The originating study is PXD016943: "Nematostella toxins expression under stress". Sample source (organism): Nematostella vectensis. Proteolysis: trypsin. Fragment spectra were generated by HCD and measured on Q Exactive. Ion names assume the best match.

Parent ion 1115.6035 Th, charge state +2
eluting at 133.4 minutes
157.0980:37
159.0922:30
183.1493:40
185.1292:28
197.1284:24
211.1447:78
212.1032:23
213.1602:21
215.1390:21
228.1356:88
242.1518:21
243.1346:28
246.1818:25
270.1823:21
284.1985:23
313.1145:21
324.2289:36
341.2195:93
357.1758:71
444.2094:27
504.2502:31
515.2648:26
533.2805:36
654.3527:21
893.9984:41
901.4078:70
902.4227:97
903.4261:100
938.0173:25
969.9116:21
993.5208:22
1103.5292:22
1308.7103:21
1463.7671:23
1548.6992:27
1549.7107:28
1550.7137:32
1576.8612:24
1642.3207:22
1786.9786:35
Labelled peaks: 228.1356 = b2; 246.1818 = y2; 324.2289 = internal PIL; 357.1758 = b3; 444.2094 = b4; 654.3527 = b6; 893.9984 = y15²⁺; 993.5208 = y17-NH3²⁺; 1463.7671 = y12; 1576.8612 = y13; 1786.9786 = y15
Shortlist:
* LNESPILEDKVEEVFELVK [90%]
Mods: none; Chemical formula: C101H164N22O34; Monoisotopic mass: 2229.1780 Da; Explained intensity: 28%; Bond coverage: 6 of 18; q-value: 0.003; Protein match: Pre-mRNA-processing factor 39 (NEMVEDRAFT_v1g11203, A7SSQ6); Species: Nematostella vectensis